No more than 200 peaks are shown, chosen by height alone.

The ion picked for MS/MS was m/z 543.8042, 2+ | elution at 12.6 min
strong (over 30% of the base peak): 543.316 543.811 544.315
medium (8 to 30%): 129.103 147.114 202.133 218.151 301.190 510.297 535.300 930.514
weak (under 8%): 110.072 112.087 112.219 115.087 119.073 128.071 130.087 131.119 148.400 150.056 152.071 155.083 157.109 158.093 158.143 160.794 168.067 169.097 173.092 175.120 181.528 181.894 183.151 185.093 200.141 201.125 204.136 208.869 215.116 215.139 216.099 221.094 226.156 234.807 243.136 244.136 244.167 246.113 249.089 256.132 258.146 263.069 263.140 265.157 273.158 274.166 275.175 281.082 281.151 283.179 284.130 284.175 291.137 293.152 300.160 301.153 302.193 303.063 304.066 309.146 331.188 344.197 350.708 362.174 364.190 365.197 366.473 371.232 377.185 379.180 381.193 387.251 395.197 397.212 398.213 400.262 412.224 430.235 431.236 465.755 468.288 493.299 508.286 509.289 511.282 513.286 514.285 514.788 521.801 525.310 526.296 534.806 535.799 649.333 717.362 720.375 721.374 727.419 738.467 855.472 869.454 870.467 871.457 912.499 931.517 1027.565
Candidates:
#1 RPIASTTQGR (very high, 99%)
Calculated mass: 1085.5942 Da; Matched intensity: 43%; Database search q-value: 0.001; Residues the ladder does not order: P2-I3
Identified fragments: 112.087 imm. R-NH3, 157.109 y1-H2O, 158.093 y1-NH3, 175.120 y1, 215.116 y2-NH3, 465.755 y9^2+, 508.286 b5-NH3, 525.310 b5, 534.806 parent-H2O^2+, 535.300 parent-NH3^2+, 535.799 parent-NH3^2+ isotope, 543.811 parent^2+, 544.315 parent^2+ isotope, 649.333 y6, 720.375 y7, 721.374 y7 isotope, 727.419 b7, 855.472 b8, 912.499 b9, 930.514 y9, 931.517 y9 isotope

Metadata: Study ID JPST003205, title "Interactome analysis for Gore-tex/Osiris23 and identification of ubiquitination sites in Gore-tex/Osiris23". Organism: Drosophila melanogaster. The study asks how the ER protein Gore-tex/Osiris23 (Gox) drives nanopore formation in Drosophila olfactory hair cuticle through ER-phagy and endocytosis. Affinity purification mass spectrometry of tagged Gox expressed in S2 cells was used to find interacting proteins, and a PTM analysis mapped Gox ubiquitination sites. Recorded for this sample: strain: Schneider 2 (S2) cells; material: cultured cells; medium: Sf-900II serum-free medium. The digestion used trypsin.